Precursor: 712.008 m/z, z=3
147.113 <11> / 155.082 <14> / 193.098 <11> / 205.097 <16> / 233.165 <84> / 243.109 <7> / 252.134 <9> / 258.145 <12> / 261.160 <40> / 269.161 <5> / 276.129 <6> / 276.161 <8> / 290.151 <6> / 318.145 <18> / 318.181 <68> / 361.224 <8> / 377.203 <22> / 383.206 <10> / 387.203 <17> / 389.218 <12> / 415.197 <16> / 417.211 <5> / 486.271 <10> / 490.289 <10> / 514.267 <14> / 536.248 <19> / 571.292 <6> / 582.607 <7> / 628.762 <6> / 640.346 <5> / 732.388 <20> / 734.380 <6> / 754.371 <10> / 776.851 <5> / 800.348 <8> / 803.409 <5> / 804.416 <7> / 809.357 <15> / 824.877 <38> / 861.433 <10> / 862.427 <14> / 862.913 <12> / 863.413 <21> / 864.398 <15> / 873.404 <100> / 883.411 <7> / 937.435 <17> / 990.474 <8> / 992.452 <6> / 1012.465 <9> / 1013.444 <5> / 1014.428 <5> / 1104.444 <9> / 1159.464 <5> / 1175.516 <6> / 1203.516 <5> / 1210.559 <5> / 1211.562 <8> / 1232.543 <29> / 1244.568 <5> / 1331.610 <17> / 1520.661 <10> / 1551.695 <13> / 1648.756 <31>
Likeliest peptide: LFGAPPGYVGYEEGGQLTEK, carrying a sodium ion in place of a proton (+21.982 Da) at an undetermined site (90%)
Protein match: ATP-dependent Clp protease ATP-binding subunit ClpC1 (clpC1, A0R574); Protein positions: 594-613; Taxon: Mycolicibacterium smegmatis; Observed mass: 2133.002 Da
Annotation:
147.113: y1
155.082: PG internal
205.097: FG internal
233.165: a2
243.109: GGQ internal
252.134: PPG internal
258.145: y2-H2O
261.160: b2
318.145: PGY internal
318.181: b3
361.224: a4
377.203: y3
389.218: b4
415.197: PPGY internal
417.211: PGYV internal
486.271: b5
490.289: y4
514.267: PPGYV internal
571.292: PPGYVG internal
640.346: b7
732.388: y7
803.409: b8
824.877: y15 2+
861.433: y8
864.398: y16-H2O 2+
873.404: y16 2+
937.435: y18 2+
1012.465: y9
1175.516: y10
1232.543: y11
1331.610: y12
1551.695: y14
1648.756: y15

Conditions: organism=Mycolicibacterium smegmatis MC2 155. Sample conditions: strain: MC2155; treatment: anti-FLAG co-immunoprecipitation. The digesting enzyme was trypsin. The instrument in this experiment was Q Exactive.